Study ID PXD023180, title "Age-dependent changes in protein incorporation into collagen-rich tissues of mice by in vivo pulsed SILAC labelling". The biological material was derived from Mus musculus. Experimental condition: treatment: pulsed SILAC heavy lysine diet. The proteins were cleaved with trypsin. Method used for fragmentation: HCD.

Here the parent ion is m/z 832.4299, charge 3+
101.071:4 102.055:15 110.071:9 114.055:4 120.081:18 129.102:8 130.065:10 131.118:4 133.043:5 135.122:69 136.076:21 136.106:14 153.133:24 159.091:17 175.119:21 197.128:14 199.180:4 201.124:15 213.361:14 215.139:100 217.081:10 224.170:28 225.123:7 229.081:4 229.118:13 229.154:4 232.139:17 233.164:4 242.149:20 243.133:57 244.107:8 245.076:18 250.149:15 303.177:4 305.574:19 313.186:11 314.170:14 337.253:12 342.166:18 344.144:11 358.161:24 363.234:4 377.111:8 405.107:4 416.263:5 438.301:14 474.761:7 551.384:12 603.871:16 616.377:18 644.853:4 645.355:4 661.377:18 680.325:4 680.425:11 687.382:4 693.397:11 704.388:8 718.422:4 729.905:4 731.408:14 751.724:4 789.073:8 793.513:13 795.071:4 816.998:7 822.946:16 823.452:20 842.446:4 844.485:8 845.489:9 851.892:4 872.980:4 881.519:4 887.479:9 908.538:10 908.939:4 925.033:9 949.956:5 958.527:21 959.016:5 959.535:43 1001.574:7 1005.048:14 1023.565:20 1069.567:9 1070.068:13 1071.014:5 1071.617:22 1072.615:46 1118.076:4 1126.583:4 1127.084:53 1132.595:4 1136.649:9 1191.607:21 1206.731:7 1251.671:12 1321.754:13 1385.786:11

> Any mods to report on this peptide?
Yes, this peptide carries carbamidomethylation on C5, a heavy SILAC label on K9, a heavy SILAC label on K10 and a heavy SILAC label on K21.

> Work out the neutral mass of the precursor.
Mass (neutral) 2494.268 Da, computed as (m/z − 1.00728) × 3.

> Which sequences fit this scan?
LEDEC[Carbamidomethyl]SELK[Label:13C(6)]K[Label:13C(6)]DIDDLELTLAK[Label:13C(6)]
Probability correct: 90%

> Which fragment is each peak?
Imm-E (102.055) | Imm-C(cam) (133.043) | y1-H2O (135.122) | y1-NH3 (136.106) | y1 (153.133) | a2 (215.139) | y2 (224.170) | b2-H2O (225.123) | b2 (243.133) | y3 (337.253) | int DID (344.144) | b3 (358.161) | int K[Label:13C(6)]DI (363.234) | int EC[Carbamidomethyl]S (377.111) | int DEC[Carbamidomethyl] (405.107) | y4 (438.301) | y5 (551.384) | b11(2+) (680.325) | y6 (680.425) | y12(2+) (693.397) | y19(3+) (751.724) | y7 (793.513) | y14(2+) (816.998) | b14(2+) (851.892) | y15(2+) (881.519) | y8 (908.538) | y16(2+) (925.033) | y17(2+) (1005.048) | y9 (1023.565) | y18(2+) (1069.567) | y18(2+) isotope (1070.068) | b18-H2O(2+) (1071.014) | y19-H2O(2+) (1118.076) | y19(2+) (1127.084) | y10 (1136.649) | y20(2+) (1191.607) | y11 (1251.671) | y12 (1385.786)